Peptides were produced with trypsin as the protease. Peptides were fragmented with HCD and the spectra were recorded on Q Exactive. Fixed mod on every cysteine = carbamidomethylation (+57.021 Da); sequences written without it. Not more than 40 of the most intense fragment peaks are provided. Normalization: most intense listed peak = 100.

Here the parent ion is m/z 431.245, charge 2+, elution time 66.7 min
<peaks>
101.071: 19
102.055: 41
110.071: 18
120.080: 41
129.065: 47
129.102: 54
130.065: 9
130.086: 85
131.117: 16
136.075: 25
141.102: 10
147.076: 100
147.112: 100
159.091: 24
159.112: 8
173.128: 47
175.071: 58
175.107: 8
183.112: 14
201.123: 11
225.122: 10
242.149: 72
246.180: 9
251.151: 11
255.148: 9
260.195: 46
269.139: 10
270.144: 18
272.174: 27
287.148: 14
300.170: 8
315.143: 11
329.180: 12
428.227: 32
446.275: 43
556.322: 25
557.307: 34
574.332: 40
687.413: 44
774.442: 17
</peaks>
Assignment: SSLQWLK
Match confidence: 0.99
Modified residues: none
Assignments:
147.112	y1
147.076	a2
130.086	y1-NH3
242.149	int. LQ
175.071	b2
129.102	y1-H2O
173.128	int. SL-CO
260.195	y2
687.413	y5
446.275	y3
574.332	y4
557.307	y4-NH3
428.227	int. LQW
272.174	int. WL-CO
556.322	y4-H2O
159.091	imm(W)
101.071	imm(Q)
270.144	b3-H2O
774.442	y6
183.112	int. SL-H2O
287.148	int. QW-CO
329.180	int. SLQ
315.143	int. QW
201.123	int. SL
300.170	int. WL